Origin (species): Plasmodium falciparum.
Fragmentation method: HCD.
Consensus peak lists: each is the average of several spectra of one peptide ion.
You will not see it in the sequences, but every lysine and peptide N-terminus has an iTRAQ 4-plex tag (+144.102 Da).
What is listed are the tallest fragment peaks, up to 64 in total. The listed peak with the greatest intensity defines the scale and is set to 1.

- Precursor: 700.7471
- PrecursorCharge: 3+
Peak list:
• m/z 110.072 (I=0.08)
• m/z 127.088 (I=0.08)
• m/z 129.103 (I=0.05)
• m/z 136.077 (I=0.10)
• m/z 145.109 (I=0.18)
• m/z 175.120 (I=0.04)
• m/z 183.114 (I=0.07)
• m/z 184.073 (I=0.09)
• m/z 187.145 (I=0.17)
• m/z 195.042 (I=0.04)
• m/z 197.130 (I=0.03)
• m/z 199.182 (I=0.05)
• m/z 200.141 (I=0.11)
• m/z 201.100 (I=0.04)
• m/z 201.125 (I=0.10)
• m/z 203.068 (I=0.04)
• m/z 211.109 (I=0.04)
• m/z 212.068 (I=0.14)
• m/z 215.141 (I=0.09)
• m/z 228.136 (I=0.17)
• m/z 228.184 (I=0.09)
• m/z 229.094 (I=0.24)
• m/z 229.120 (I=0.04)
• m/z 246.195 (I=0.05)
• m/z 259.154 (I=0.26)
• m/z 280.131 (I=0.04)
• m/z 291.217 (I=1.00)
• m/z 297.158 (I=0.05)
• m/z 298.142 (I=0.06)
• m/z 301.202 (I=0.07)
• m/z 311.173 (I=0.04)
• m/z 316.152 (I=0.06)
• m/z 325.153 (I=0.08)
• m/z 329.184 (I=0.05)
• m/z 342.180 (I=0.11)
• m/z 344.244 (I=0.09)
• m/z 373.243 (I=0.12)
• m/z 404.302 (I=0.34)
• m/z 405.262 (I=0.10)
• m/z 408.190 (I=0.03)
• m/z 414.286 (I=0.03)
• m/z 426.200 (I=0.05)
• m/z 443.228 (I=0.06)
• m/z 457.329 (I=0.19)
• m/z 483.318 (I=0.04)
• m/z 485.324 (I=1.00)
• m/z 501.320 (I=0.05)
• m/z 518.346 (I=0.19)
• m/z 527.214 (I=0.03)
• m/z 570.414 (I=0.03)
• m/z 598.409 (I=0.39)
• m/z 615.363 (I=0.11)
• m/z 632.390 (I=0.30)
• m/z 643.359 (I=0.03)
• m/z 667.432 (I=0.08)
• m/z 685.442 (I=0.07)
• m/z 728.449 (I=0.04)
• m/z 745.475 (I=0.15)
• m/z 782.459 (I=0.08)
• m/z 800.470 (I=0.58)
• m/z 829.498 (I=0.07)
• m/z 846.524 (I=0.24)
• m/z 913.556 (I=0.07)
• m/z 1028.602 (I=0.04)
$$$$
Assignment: NLIISDINNITLNNIK
Chance of being right: 0.99
Mods: only the fixed ones | Calculated monoisotopic mass: 2099.2194 Da | Cleavages seen: 12 of 15
Fragment annotation: 145.11 [tag ion] | 183.11 [internal-IS-H2O] | 187.15 [internal-IT-CO] | 197.13 [internal-IT-H2O] | 200.14 [internal-IN-CO] | 201.10 [internal-NN-CO] | 201.13 [internal-IS] | 203.07 [internal-SD] | 215.14 [internal-IT] | 228.14 [internal-IN] | 229.09 [internal-NN] | 229.12 [internal-DI] | 259.15 [b1] | 291.22 [y1] | 298.14 [internal-ISD-H2O] | 311.17 [internal-NIT-H2O] | 316.15 [internal-ISD] | 329.18 [internal-NIT] | 342.18 [internal-INN] | 344.24 [a2] | 373.24 [y5 2+] | 404.30 [y2] | 443.23 [internal-NNIT] | 457.33 [a3] | 485.32 [b3] | 501.32 [y3-NH3] | 518.35 [y3] | 570.41 [a4] | 598.41 [b4] | 615.36 [y4-NH3] | 632.39 [y4] | 667.43 [b5-H2O] | 685.44 [b5] | 728.45 [y5-NH3] | 745.48 [y5] | 782.46 [b6-H2O] | 800.47 [b6] | 829.50 [y6-NH3] | 846.52 [y6] | 913.56 [b7]